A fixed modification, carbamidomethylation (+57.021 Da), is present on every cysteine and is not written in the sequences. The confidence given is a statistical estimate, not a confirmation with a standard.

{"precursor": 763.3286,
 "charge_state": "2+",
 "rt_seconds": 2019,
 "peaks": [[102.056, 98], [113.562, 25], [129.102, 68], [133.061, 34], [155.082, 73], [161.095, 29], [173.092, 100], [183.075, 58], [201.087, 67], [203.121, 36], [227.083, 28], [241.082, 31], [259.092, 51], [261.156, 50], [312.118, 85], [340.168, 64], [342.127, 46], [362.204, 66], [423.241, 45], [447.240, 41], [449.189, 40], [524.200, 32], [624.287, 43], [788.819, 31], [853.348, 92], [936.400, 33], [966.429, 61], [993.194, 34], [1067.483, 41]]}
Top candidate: EAEETLNDMMTNK (99%)
PTMs: none
Molecular formula: C60H100N16O26S2
Error: -0.6 ppm
Intensity explained: 61%
Backbone bonds with an ion: 7 of 12
Measured neutral mass: 1524.643 Da
Order not shown by the fragments: E1-A2, N7-D8, N12-K13
Fragment ions: 102.056 [a1]; 129.102 [y1-H2O]; 173.092 [a2]; 183.075 [b2-H2O]; 201.087 [b2]; 241.082 [int. EE-H2O]; 259.092 [int. EE]; 261.156 [y2]; 312.118 [b3-H2O]; 362.204 [y3]; 624.287 [y5]; 853.348 [y7]; 966.429 [y8]; 1067.483 [y9]

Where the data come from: Protease for the digest: trypsin. For these measurements the instrument was Q Exactive HF and fragmentation was done by HCD.